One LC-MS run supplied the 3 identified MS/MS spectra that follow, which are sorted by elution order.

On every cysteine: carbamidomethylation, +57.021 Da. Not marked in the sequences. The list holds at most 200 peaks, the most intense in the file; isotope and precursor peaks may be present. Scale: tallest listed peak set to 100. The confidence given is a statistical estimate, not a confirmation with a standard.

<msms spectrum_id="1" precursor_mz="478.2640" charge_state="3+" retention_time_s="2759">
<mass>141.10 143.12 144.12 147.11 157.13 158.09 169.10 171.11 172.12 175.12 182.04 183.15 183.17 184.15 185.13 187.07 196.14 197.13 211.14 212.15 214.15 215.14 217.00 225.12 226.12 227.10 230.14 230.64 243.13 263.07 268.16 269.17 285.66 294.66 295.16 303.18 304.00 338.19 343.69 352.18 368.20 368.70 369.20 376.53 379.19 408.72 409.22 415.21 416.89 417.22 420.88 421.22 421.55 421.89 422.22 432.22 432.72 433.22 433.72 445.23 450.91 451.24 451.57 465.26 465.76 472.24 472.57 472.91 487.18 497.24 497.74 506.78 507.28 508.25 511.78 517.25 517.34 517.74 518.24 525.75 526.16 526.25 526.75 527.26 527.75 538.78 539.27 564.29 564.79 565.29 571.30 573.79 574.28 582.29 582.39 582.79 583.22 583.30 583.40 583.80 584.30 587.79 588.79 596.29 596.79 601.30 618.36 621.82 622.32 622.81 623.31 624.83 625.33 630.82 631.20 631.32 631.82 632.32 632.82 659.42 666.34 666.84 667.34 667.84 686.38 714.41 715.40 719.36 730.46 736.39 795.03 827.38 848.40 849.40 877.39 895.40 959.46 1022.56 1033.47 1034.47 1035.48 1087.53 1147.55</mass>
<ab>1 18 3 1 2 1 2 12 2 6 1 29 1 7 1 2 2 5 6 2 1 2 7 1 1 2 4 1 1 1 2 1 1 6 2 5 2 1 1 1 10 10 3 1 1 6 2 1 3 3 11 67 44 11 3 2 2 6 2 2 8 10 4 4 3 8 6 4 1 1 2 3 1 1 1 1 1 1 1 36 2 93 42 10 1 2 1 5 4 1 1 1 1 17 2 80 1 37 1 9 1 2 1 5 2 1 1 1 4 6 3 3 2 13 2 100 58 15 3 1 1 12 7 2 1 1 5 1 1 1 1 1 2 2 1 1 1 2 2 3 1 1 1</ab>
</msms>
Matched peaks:
ion	m/z
y1	147.11
y4	517.34
y6	659.42
y7	730.46
y9	1022.56
y9 2+	511.78
y11 2+	624.83
y11 3+	416.89
b2	185.13
b5	574.28
b8-H2O	827.38
a2	157.13
y11 3+ 13C	417.22
y11 2+ 13C	625.33
Call: LAPEYEAAATRLK
Assignment confidence: 90%
Next best: none close
Molecular formula: C64H105N17O20
Error: -1.4 ppm

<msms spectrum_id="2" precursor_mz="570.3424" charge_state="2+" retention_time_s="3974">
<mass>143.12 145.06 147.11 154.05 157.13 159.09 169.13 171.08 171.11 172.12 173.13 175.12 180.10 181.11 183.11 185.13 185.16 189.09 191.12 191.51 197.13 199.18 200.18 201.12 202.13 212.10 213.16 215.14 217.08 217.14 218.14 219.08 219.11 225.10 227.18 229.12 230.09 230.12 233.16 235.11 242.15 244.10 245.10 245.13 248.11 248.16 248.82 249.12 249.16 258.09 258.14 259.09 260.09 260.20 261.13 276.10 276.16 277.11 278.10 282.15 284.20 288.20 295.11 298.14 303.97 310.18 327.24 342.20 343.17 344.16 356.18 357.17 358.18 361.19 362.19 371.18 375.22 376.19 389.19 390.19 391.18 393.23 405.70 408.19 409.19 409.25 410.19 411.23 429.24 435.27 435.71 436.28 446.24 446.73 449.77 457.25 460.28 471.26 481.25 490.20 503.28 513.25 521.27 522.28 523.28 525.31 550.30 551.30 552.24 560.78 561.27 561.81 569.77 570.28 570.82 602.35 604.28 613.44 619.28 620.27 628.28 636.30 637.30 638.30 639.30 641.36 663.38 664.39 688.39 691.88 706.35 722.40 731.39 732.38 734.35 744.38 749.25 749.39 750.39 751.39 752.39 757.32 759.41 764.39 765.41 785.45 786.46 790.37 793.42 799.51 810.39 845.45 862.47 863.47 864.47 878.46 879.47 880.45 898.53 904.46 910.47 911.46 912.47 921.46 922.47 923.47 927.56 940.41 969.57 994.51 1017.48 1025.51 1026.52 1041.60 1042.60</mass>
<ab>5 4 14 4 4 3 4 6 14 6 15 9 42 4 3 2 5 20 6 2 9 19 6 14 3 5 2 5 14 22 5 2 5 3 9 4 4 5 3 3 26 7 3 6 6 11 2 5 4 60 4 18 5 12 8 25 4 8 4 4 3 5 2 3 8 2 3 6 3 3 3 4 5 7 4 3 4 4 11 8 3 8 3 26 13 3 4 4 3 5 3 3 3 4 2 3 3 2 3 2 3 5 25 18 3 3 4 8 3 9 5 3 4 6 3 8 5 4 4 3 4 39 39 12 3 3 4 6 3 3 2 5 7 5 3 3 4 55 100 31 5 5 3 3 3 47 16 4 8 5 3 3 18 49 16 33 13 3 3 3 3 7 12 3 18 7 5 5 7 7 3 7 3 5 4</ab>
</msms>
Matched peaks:
ion	m/z
y1	175.12
y7	785.45
y7 2+	393.23
y8	898.53
y8 2+	449.77
y9	969.57
b2	171.11
b3	242.15
a2	143.12
y7 13C	786.46
Call: VAALPVEVSVR
Assignment confidence: 90%
Next best: none close
Molecular formula: C51H90N14O15
Error: -0.7 ppm
Probably mixed in: GSMILDICTK (2+, m/z 569.28): b2 145.06, y1 147.11, y2 248.16, b3 276.10, y3 408.19, y4 521.27, y5 636.30, y6 749.39, y7 862.47

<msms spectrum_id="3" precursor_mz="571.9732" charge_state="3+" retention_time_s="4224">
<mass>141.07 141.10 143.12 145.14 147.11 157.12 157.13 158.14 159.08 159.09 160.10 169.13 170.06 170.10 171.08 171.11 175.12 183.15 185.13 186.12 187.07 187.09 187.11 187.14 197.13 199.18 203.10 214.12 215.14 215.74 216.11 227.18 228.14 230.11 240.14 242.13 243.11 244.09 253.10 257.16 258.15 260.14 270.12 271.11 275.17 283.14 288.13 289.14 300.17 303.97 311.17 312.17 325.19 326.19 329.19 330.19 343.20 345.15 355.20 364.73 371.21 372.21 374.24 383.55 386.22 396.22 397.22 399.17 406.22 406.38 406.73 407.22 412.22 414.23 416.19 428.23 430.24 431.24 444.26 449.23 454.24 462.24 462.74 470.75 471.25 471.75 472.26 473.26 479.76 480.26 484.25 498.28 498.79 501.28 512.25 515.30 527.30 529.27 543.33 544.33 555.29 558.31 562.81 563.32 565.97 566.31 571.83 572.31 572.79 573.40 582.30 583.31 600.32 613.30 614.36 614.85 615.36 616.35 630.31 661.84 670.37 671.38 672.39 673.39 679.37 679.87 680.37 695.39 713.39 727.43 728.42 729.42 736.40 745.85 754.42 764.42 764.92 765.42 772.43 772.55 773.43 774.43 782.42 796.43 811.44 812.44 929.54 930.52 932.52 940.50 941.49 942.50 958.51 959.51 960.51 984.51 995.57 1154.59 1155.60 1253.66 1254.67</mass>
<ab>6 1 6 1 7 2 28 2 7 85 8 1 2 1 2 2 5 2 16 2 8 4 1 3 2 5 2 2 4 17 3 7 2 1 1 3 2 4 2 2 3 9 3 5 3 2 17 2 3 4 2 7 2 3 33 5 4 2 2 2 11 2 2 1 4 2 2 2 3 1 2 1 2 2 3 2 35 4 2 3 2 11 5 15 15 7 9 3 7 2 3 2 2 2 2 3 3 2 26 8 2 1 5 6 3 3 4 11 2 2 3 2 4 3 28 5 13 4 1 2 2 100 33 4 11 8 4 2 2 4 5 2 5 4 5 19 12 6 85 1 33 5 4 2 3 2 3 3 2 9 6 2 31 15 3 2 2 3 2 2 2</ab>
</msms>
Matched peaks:
ion	m/z
y1	147.11
y2	275.17
y3	374.24
y7 2+	444.26
y9 2+	558.31
y10 2+	614.85
y11 2+	679.37
y13 2+	764.42
b2	187.07
b3	244.09
y2-H2O	257.16
y2-NH3	258.15
y5-NH3 2+	300.17
y6-H2O	713.39
y8-H2O	984.51
y11-H2O 2+	670.37
b12-H2O 2+	661.84
a2	159.08
parent-H2O 3+	565.97
parent-H2O 3+ 13C	566.31
y11 2+ 13C	679.87
y11 2+ 13C2	680.37
y13 2+ 13C	764.92
y13 2+ 13C2	765.42
Call: GEGIEILDRDIEVQK
Assignment confidence: 90%
Next best: none close
Molecular formula: C73H124N20O27
Error: +1.9 ppm
Probably mixed in: ALWTGALTPGR (2+, m/z 571.82): y1 175.12, b2 185.13, y3 329.19, b3 371.21, y4 430.24, b4 472.26, y5 543.33, y6 614.36, y7 671.38, y8 772.43, y9 958.51

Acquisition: Sample origin: Bos taurus. The sample: material: testes parenchyma. The proteins had been digested by trypsin. Tandem mass spectra were obtained on Q Exactive by means of HCD fragmentation.